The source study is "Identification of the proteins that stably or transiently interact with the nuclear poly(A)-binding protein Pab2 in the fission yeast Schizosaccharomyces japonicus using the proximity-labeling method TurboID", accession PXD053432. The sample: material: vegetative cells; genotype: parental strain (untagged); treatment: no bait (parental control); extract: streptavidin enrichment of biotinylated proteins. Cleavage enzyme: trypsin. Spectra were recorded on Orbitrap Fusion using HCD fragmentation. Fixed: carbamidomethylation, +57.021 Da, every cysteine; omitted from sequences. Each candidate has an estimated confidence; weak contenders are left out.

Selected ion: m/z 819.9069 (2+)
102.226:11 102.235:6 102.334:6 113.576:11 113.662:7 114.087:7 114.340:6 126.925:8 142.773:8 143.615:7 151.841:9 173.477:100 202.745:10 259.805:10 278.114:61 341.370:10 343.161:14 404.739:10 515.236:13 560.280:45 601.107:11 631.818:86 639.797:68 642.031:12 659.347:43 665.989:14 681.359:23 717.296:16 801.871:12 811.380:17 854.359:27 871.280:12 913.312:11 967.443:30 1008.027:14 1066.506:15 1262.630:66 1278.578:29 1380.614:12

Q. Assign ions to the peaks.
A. 515.236 [y4]; 717.296 [y6]; 854.359 [y7]; 967.443 [y8]; 1066.506 [y9]; 1262.630 [y11]; 631.818 [y11++]; 681.359 [y12++]; 278.114 [b2]; 811.380 [p-NH3++]

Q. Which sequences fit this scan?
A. YNVPVVLHSDHCAK
Estimated confidence: 99%

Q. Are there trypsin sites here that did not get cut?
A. Missed sites: 0.

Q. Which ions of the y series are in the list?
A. y4, y6, y7, y8, y9, y11 and y12.

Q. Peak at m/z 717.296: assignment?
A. It is y6 at m/z 717.296: the last 6 residues (SDHCAK), charge 1+.

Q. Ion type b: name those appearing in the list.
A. b2.